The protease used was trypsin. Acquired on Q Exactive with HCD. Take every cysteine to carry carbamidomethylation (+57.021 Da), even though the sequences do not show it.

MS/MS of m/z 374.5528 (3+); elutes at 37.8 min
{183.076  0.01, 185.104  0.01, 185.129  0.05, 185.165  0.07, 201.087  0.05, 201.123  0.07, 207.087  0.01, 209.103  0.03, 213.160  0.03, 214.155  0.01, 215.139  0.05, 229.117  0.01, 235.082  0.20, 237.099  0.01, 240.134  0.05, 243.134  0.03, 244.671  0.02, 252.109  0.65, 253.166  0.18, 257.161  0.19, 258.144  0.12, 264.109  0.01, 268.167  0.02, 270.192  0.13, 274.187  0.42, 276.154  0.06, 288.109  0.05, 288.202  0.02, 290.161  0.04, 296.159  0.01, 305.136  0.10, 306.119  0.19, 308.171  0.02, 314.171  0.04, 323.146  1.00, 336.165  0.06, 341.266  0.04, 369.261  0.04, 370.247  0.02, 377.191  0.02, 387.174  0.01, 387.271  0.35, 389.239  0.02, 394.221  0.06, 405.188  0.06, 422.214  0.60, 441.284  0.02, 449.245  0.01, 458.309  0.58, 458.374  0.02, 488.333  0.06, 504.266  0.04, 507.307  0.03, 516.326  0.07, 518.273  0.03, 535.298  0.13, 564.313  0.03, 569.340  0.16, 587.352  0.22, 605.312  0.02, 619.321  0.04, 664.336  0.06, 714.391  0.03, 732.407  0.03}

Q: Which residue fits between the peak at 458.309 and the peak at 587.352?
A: That is a gap of 129.043, so it matches glutamate (E) (residue mass 129.043).

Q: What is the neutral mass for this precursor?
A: Using (m/z − 1.00728) × 3, the mass is 1120.637 Da.

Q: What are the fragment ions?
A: 274.187 (y2 +VR), 387.271 (y3 +I), 458.309 (y4 +A), 587.352 (y5 +E), 252.109 (b2 +NH), 323.146 (b3 +A), 422.214 (b4 +V), 535.298 (b5 +L), 664.336 (b6 +E), 257.161 (y2-NH3), 370.247 (y3-NH3), 441.284 (y4-NH3), 569.340 (y5-H2O), 235.082 (b2-NH3), 305.136 (b3-H2O), 306.119 (b3-NH3), 405.188 (b4-NH3), 518.273 (b5-NH3), 394.221 (a4), 507.307 (a5), 183.076 (internal EA-H2O), 185.129 (internal AI), 185.165 (internal VL-CO), 201.087 (internal EA), 209.103 (internal HA), 213.160 (internal VL), 215.139 (internal LE-CO), 243.134 (internal LE), 296.159 (internal LEA-H2O), 308.171 (internal HAV), 314.171 (internal LEA)

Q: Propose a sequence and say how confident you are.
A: NHAVLEAIVR
Confidence: confident
Not ruled out: nothing close
Probable co-eluting peptide: IRVFTDIEK (3+, m/z 374.22): 270.192 (b2), 276.154 (y2), 369.261 (b3), 389.239 (y3), 504.266 (y4), 516.326 (b4), 605.312 (y5), 732.407 (b6)